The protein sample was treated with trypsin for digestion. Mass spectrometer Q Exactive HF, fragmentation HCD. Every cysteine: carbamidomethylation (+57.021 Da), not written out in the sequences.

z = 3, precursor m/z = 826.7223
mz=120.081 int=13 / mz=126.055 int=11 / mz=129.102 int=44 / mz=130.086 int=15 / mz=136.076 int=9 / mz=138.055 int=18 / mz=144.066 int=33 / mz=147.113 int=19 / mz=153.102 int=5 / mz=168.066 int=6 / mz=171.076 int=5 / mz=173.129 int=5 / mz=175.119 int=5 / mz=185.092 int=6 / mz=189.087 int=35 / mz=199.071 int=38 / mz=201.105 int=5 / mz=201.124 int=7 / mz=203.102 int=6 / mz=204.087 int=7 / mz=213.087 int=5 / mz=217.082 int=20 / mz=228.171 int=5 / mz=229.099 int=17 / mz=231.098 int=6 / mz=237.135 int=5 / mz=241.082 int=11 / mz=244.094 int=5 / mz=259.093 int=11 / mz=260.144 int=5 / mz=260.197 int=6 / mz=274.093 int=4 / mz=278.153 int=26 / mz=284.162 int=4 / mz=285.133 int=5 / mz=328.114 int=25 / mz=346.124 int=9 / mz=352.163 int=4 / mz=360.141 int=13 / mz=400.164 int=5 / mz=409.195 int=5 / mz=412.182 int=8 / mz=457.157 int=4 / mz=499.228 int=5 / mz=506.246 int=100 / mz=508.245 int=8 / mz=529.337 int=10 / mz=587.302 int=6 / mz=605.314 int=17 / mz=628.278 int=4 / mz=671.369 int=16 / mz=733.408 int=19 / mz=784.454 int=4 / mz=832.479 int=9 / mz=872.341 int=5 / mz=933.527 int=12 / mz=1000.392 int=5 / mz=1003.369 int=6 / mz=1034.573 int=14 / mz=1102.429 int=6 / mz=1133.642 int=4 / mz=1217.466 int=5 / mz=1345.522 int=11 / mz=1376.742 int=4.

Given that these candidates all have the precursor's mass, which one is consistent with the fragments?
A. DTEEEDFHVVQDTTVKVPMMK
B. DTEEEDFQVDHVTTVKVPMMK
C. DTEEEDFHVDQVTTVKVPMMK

C, that is, DTEEEDFHVDQVTTVKVPMMK.

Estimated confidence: very high
Peak assignments: y1 = 147.113; y2 = 278.153; y3 = 409.195; y4 = 506.246; y5 = 605.314; y6 = 733.408; y7 = 832.479; y8 = 933.527; y9 = 1034.573; y10 = 1133.642; y12 = 1376.742; b2 = 217.082; b3 = 346.124; b8 = 1003.369; b9 = 1102.429; b10 = 1217.466; b11 = 1345.522; y1-H2O = 129.102; y1-NH3 = 130.086; y2-H2O = 260.144; b2-H2O = 199.071; b3-H2O = 328.114; b4-H2O = 457.157; a2 = 189.087; internal VT-CO = 173.129; internal TT-H2O = 185.092; internal PM-CO = 201.105; internal VT = 201.124; internal TT = 203.102; internal TE-H2O = 213.087; internal VK = 228.171; internal PM = 229.099; internal TE = 231.098; internal HV = 237.135; internal EE-H2O = 241.082; internal DQ = 244.094; internal EE = 259.093; internal FH = 285.133; internal HVD = 352.163; internal TEE = 360.141; internal DFH = 400.164; internal DFHV = 499.228; F immonium = 120.081